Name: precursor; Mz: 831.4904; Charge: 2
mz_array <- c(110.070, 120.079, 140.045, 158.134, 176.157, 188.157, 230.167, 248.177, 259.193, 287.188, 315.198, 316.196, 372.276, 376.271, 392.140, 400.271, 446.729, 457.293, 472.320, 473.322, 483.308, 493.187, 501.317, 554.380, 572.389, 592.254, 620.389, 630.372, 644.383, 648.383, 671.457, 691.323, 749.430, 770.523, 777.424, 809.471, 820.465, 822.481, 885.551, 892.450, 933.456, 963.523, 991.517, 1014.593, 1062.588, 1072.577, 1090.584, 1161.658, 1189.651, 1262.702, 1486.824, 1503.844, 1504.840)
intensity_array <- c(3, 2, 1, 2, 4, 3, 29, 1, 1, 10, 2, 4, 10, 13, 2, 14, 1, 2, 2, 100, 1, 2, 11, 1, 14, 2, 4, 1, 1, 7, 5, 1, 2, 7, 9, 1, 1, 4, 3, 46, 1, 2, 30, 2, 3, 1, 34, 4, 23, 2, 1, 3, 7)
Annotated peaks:
- 120.079: immonium F
- 230.167: cleaved tag
- 259.193: a1
- 287.188: b1
- 372.276: a2
- 376.271: y1
- 392.140: int FED
- 400.271: b2
- 473.322: y2
- 483.308: b3-H2O
- 493.187: int TFED
- 501.317: b3
- 554.380: y3-H2O
- 572.389: y3
- 620.389: a4
- 630.372: b4-H2O
- 648.383: b4
- 671.457: y4
- 749.430: a5
- 770.523: y5
- 777.424: b5
- 822.481: precursor-H2O^2+
- 885.551: y6
- 892.450: b6
- 963.523: a7
- 991.517: b7
- 1014.593: y7
- 1062.588: a8
- 1072.577: b8-H2O
- 1090.584: b8
- 1161.658: y8
- 1189.651: b9
- 1262.702: y9
Proposed sequence: (+229.16)-GITFEDVVVPK(+229.16)
Match probability: 99%
Modifications: a TMT 6/10/11-plex tag on the N-terminus and a TMT 6/10/11-plex tag on K11; Chemical formula: C72[13C]8H130N14[15N]2O21; Precursor error: -8.6 ppm; Matched intensity: 90%; Backbone bonds with an ion: 10 of 10; Observed mass: 1660.966 Da

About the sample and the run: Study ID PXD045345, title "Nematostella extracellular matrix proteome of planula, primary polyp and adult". Species sampled: Nematostella vectensis. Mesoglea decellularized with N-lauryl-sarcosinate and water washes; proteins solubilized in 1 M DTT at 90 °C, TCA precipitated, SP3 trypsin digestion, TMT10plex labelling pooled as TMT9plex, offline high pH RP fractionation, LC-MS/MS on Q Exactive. Digest: trypsin. Source instrument: Q Exactive.